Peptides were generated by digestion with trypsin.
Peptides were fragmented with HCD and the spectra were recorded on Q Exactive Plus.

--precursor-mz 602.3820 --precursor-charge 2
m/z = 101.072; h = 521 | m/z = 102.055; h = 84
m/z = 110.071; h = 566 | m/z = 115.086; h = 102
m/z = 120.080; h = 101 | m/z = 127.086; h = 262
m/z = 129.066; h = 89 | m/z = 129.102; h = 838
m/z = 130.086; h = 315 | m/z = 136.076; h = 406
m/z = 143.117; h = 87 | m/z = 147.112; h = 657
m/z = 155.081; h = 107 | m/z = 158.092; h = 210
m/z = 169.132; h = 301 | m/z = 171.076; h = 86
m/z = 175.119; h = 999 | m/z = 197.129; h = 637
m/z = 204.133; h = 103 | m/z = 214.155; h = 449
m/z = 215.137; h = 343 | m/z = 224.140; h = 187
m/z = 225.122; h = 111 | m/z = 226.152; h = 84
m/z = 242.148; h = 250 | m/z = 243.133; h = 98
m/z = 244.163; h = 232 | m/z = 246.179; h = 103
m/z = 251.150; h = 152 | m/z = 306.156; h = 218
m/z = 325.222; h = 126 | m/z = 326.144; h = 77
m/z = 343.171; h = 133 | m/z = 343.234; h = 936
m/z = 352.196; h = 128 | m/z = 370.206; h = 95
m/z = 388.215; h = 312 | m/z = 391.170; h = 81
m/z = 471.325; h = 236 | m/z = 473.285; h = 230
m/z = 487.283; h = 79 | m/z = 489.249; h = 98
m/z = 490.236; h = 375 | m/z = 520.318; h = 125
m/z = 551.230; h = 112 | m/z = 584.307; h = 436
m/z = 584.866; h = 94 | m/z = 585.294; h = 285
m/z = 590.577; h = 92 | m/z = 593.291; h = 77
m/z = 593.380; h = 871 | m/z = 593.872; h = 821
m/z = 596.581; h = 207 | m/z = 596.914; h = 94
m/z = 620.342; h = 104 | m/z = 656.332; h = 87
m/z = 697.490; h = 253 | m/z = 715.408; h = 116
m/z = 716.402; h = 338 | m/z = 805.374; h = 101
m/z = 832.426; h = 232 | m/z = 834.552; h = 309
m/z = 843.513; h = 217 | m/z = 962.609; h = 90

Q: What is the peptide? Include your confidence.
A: QLQHLLKPVK (firm)

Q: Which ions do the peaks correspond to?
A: 147.112 [y1]; 246.179 [y2]; 343.234 [y3]; 471.325 [y4]; 697.490 [y6]; 834.552 [y7]; 962.609 [y8]; 242.148 [b2]; 370.206 [b3]; 620.342 [b5]; 129.102 [y1-H2O]; 130.086 [y1-NH3]; 325.222 [y3-H2O]; 224.140 [b2-H2O]; 225.122 [b2-NH3]; 352.196 [b3-H2O]; 489.249 [b4-H2O]; 490.236 [b4-NH3]; 716.402 [b6-NH3]; 843.513 [b7-H2O]; 520.318 [b9-H2O^2]; 101.072 [a1]; 214.155 [a2]; 593.872 [precursor-NH3^2]; 169.132 [internal PV-CO]; 197.129 [internal PV]; 226.152 [internal KP]; 251.150 [internal HL]; 110.071 [H immonium]

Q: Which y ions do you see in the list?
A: y1, y2, y3, y4, y6, y7 and y8.

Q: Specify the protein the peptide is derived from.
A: Inositol 1,4,5-trisphosphate-gated calcium channel ITPR3 (ITPR3, Q14573), residues 2066 to 2075.

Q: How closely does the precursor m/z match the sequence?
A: Using the theoretical m/z of 602.3822, one obtains an error of -0.4 ppm.